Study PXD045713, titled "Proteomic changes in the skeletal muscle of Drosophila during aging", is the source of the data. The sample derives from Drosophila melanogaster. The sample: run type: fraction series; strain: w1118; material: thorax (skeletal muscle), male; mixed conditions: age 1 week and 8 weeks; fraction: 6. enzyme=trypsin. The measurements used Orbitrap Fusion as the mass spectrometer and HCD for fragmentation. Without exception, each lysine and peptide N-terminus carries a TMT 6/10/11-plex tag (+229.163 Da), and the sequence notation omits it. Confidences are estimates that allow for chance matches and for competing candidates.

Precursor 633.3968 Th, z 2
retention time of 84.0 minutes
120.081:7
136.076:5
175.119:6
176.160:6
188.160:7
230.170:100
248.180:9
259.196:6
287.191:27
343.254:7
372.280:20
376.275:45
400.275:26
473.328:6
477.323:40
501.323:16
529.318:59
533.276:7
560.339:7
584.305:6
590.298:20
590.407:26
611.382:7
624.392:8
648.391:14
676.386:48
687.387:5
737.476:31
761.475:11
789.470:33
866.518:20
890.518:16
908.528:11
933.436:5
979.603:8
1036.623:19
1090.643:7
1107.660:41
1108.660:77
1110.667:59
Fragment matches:
376.275: y_1
477.323: y_2
590.407: y_3
737.476: y_4
866.518: y_5
979.603: y_6
287.191: b_1
400.275: b_2
529.318: b_3
676.386: b_4
789.470: b_5
890.518: b_6
259.196: a_1
372.280: a_2
501.323: a_3
648.391: a_4
761.475: a_5
624.392: precursor-H2O++
120.081: immonium F
230.170: whole tag
Rank 1: GLEFLTK, almost certain
Precursor error: -0.5 ppm
Backbone bonds with an ion: 6 of 6
Order not shown by the fragments: none